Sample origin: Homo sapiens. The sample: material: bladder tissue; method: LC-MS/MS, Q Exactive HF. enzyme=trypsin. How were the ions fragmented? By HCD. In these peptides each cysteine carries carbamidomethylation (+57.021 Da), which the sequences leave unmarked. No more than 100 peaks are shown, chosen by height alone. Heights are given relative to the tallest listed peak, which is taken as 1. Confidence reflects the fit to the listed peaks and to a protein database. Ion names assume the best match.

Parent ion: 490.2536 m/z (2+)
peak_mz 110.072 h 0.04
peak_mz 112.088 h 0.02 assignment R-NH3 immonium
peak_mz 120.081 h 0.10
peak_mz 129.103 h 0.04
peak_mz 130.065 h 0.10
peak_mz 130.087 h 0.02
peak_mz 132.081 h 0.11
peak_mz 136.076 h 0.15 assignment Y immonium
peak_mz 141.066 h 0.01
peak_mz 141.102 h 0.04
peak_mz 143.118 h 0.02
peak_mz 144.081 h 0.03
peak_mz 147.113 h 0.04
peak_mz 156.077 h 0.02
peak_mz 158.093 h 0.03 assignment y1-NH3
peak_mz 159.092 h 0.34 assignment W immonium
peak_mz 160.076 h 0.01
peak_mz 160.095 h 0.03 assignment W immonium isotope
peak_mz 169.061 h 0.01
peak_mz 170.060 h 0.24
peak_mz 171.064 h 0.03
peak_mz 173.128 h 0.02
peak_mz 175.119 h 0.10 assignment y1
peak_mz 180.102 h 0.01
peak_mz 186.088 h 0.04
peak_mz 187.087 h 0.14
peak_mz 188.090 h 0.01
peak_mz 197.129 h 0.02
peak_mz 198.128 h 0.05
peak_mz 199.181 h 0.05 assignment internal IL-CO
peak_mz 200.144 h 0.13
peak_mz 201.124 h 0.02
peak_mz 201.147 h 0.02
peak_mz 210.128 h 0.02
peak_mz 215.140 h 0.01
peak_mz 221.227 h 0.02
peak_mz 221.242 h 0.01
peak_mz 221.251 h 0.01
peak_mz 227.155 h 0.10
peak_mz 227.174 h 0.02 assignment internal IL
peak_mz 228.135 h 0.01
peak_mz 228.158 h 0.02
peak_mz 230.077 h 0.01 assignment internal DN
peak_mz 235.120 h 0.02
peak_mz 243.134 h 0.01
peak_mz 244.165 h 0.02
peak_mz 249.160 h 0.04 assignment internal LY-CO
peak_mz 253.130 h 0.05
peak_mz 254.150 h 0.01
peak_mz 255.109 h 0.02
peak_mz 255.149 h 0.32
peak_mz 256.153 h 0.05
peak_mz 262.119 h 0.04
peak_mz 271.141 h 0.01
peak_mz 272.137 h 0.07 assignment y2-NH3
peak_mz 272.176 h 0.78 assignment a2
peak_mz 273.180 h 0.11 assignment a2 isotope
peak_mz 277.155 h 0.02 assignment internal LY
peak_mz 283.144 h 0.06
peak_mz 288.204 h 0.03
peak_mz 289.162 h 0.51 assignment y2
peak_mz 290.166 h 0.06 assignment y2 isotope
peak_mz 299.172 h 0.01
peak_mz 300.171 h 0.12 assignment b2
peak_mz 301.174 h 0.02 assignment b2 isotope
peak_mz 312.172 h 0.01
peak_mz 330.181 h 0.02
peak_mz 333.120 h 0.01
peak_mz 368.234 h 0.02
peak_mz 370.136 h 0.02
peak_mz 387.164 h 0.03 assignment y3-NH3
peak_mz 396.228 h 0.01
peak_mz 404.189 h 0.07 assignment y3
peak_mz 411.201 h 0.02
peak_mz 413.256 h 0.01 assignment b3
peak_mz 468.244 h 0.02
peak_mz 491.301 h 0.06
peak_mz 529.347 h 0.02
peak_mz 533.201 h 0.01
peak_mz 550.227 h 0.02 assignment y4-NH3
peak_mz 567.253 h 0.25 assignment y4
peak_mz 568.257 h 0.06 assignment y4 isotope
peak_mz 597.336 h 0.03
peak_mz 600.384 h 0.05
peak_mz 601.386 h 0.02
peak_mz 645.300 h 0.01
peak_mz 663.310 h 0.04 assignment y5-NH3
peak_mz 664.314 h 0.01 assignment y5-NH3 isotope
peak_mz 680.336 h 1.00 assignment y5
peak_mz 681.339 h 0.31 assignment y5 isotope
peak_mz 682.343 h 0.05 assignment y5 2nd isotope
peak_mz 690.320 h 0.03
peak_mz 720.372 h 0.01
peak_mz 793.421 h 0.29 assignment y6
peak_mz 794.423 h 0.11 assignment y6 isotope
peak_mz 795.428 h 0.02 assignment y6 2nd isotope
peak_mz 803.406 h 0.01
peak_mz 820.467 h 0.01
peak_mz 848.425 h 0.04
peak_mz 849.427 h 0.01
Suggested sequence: WILYDNR
Estimated confidence: 99%
Elemental formula: C46H66N12O12 | From protein: Histone-lysine N-methyltransferase SETMAR (SETMAR, Q53H47) | Location: 499-505 | Taxon: Homo sapiens